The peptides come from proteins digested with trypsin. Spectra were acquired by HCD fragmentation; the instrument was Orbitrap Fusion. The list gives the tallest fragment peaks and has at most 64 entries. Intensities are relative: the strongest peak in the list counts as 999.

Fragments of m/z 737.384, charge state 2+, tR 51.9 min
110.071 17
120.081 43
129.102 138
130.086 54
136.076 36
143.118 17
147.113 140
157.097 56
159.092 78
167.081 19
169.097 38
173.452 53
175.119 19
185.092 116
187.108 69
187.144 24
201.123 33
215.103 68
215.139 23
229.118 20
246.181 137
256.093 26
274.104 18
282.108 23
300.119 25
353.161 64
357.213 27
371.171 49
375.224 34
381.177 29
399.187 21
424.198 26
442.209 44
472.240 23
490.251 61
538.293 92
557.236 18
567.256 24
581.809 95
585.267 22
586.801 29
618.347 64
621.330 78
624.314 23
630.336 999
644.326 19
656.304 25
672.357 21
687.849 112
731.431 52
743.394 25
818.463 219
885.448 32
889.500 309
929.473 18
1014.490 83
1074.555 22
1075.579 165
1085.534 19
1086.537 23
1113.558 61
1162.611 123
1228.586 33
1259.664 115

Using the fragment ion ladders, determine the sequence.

Neutral precursor mass: 1472.753 Da, from m/z 737.384 at charge 2+.

From the C-terminus, the y series, with water plus one proton (19.018) as its origin:
y1 147.113: +128.095 = K
y2 246.181: +99.068 = V
y3 375.224: +129.043 = E
y4 490.251: +115.027 = D
y5 618.347: +128.096 = K
y6 731.431: +113.084 = L/I
y7 818.463: +87.032 = S
y8 889.500: +71.037 = A
y9 1075.579: +186.079 = W
y10 1162.611: +87.032 = S
y11 1259.664: +97.053 = P
Last y ion to MH+: 214.10 = a gap that may be D + V (this step gives no order)

Start at 1.007 (a proton) and follow the b series from the N-terminus:
b2 215.103: +214.096 = a gap that may be D + V (this step gives no order)
b4 399.187: +184.084 = a gap that may be P + S (this step gives no order)
b5 585.267: +186.080 = W
b6 656.304: +71.037 = A
b 1228.586: +572.282 = unidentified residues
The gap from the last b ion to the whole peptide (MH+, less water) is 227.16, which corresponds to a gap that may be K + V (this step gives no order)

These steps get as far as [gap 214.096]PSWASLKDEVK, leaving the gaps open. Mass does not tell L from I, so L stands for either.

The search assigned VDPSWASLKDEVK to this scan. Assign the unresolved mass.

The gap of 214.096 is VD, calculated 214.095.
The whole peptide comes to 1472.751 Da, against 1472.753 measured.

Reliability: 0.99
Annotation:
| m/z | ion |
|---|---|
| 630.336 | y11^2+ |
| 889.500 | y8 |
| 818.463 | y7 |
| 1075.579 | y9 |
| 147.113 | y1 |
| 129.102 | y1-18 |
| 246.181 | y2 |
| 1162.611 | y10 |
| 185.092 | internal PS |
| 1259.664 | y11 |
| 687.849 | y12^2+ |
| 581.809 | y10^2+ |
| 538.293 | y9^2+ |
| 159.092 | imm W |
| 621.330 | y11-18^2+ |
| 187.108 | a2 |
| 215.103 | b2 |
| 353.161 | internal PSW-18 |
| 618.347 | y5 |
| 490.251 | y4 |
| 157.097 | internal PS-28 |
| 130.086 | y1-17 |
| 731.431 | y6 |
| 371.171 | internal PSW |
| 442.209 | internal PSWA |
| 375.224 | y3 |
| 201.123 | internal SL |
| 1228.586 | b11 |
| 381.177 | b4-18 |
| 357.213 | y3-18 |
| 300.119 | internal DPS |
| 656.304 | b6 |
| 567.256 | b5-18 |
| 472.240 | y4-18 |
| 282.108 | internal DPS-18 |
| 585.267 | b5 |
| 399.187 | b4 |
| 229.118 | internal EV |
| 167.081 | internal PS-18 |